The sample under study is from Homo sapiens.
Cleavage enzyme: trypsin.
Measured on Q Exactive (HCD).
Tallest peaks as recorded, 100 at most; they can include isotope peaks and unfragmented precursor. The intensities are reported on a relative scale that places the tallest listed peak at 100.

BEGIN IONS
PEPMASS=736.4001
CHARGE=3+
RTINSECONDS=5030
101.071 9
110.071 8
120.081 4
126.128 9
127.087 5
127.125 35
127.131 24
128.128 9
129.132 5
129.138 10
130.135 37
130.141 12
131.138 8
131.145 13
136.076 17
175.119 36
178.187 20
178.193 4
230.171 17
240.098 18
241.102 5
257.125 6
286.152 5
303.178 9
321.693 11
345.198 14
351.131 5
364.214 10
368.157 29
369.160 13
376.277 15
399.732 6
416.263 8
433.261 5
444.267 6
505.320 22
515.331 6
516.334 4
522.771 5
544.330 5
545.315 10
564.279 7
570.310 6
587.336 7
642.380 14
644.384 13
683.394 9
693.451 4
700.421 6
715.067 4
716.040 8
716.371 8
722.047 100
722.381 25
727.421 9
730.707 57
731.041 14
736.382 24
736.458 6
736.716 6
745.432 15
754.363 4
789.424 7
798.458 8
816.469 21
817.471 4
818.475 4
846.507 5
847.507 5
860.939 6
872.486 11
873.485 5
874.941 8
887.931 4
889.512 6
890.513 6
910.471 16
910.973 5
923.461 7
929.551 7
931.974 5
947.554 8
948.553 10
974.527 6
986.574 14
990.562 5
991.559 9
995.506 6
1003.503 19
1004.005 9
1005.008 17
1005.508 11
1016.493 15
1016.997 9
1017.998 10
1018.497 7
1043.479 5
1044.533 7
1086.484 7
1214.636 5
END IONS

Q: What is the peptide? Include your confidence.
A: [TMT6plex]-DVTVTAIGIGDM[Oxidation]FHEK[TMT6plex] (prob. 0.99)

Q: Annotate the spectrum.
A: 376.277 is y1, 505.320 is y2, 642.380 is y3, 321.693 is y3^2, 345.198 is b1, 444.267 is b2, 545.315 is b3, 644.384 is b4, 745.432 is b5, 816.469 is b6, 929.551 is b7, 986.574 is b8, 872.486 is y5-64, 1044.533 is y7-64, 1214.636 is y9-64, 727.421 is b5-18, 798.458 is b6-18, 715.067 is parent-64^3, 110.071 is Imm-H, 120.081 is Imm-F, 230.171 is tag ion, 126.128 is reporter ion, 127.125 is reporter ion, 127.131 is reporter ion, 128.128 is reporter ion, 129.132 is reporter ion, 129.138 is reporter ion, 130.135 is reporter ion, 130.141 is reporter ion, 131.138 is reporter ion, 131.145 is reporter ion, 817.471 is b6+i, 818.475 is b6+2i, 873.485 is y5-64+i

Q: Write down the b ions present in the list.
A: b1, b2, b3, b4, b5, b6, b7 and b8.

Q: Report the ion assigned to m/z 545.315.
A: The ion b3 gives the peak at m/z 545.315; it corresponds to the first 3 residues (DVT), charge 1+.